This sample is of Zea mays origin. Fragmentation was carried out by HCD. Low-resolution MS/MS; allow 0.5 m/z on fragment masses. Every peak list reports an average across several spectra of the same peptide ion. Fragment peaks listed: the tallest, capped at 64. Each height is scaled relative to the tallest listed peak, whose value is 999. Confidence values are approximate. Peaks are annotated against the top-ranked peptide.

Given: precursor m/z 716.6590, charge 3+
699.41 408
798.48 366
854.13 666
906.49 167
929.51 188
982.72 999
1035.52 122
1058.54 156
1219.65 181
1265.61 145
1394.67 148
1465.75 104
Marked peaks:
mz,ion
699.41,y(5)
929.51,y(7) +MV
1058.54,y(8) +E
854.13,y(13) 2+
982.72,y(15) 2+ +EQ
1219.65,b(10)
798.48,y(6) or b(7)
Call: LAEQAERYEEMVEYMEK
Probability correct: 0.65
Close rivals: LAEQAERYEEMVEFM(+15.99)EK [0.25]